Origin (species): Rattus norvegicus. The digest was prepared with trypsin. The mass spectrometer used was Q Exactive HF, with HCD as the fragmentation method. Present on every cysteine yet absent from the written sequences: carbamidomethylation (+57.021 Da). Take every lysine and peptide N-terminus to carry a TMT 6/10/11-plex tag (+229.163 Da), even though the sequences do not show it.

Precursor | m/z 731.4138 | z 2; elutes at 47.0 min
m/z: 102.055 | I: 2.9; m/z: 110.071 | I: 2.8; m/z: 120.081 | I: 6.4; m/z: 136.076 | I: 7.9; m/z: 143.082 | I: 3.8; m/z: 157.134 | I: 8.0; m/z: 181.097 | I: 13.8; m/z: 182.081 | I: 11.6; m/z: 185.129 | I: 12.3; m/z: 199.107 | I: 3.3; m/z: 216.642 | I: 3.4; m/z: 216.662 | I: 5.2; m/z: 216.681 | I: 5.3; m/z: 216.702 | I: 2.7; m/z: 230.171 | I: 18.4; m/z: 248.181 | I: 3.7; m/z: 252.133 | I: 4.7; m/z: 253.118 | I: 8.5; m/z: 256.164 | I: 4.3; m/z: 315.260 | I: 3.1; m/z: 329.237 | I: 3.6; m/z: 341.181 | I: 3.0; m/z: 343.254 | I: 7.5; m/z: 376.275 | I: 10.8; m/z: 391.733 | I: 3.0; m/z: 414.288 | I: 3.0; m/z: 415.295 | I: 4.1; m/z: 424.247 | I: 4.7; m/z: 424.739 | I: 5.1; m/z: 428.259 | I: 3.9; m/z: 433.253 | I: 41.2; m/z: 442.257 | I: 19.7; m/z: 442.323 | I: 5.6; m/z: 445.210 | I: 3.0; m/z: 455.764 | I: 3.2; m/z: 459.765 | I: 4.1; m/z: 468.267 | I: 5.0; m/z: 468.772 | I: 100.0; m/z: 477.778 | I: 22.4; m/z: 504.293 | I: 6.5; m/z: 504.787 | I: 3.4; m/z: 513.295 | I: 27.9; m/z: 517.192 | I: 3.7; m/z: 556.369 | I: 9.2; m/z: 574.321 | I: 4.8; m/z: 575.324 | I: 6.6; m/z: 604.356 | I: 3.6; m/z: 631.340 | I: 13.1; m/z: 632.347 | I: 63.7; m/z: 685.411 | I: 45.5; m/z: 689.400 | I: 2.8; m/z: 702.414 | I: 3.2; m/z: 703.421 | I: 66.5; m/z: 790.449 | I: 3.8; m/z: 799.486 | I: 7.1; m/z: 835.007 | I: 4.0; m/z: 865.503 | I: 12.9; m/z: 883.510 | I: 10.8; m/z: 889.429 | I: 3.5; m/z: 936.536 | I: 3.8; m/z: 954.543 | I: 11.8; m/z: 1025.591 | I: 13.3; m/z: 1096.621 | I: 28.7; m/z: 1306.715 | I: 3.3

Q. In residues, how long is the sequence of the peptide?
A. Residues: 12.

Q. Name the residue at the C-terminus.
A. Tyrosine [Y].

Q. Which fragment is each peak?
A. 182.081 = y1 +Y | 253.118 = y2 +A | 329.237 = b1 +V | 442.323 = b2 +I | 556.369 = b3 +N | 685.411 = b4 +E | 883.510 = b6 +PT | 954.543 = b7 +A | 1025.591 = b8 +A | 1096.621 = b9 +A | 865.503 = b6-H2O | 936.536 = b7-H2O | 256.164 = int AAL | 341.181 = int PTAA | 102.055 = Imm-E | 136.076 = Imm-Y | 230.171 = tag ion

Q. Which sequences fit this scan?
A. VINEPTAAALAY
Assignment confidence: 99%

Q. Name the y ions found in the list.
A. y1 and y2.

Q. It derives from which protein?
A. Stress-70 protein, mitochondrial (Hspa9, P48721), residues 219 to 230.

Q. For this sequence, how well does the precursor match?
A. Theory gives m/z 731.4112; the error is then +3.6 ppm.